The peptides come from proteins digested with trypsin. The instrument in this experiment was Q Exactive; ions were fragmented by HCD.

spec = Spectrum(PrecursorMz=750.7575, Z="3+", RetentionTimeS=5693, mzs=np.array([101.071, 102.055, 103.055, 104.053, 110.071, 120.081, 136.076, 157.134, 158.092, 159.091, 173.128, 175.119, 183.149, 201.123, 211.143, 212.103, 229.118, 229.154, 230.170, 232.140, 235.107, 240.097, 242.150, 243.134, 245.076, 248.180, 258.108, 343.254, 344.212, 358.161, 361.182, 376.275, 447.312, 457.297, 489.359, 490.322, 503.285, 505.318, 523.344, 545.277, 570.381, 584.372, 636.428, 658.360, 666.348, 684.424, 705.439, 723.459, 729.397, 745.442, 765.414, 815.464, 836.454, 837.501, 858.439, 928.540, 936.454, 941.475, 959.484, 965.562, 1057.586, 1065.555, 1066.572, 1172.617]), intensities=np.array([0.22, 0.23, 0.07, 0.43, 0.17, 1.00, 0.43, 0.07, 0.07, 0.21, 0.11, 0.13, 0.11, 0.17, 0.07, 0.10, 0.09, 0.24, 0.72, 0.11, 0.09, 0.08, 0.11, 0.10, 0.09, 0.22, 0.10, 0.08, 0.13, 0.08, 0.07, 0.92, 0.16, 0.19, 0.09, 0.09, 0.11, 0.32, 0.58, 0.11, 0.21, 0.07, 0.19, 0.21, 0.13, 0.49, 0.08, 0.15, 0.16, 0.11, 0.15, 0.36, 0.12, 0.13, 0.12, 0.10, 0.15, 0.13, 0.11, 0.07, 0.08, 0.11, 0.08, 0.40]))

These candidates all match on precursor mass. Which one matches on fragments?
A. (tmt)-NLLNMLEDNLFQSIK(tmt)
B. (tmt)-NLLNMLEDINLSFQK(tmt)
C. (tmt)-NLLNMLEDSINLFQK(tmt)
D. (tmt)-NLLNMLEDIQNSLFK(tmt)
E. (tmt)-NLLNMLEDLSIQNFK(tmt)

The peptide is (tmt)-NLLNMLEDIQNSLFK(tmt) (D). Match counts for b and y ions: 10 for A, 10 for B, 9 for C, 14 for D and 11 for E.

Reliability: very strong
Annotation: 101.071 imm. Q, 102.055 imm. E, 104.053 imm. M, 120.081 imm. F, 173.128 SL-CO internal, 201.123 SL internal, 229.118 DI internal, 230.170 tag ion, 242.150 IQ internal, 243.134 LE internal, 245.076 ED internal, 344.212 b1, 358.161 LED internal, 376.275 y1, 457.297 b2, 523.344 y2, 570.381 b3, 636.428 y3, 684.424 b4, 723.459 y4, 815.464 b5, 837.501 y5, 928.540 b6, 965.562 y6, 1057.586 b7, 1172.617 b8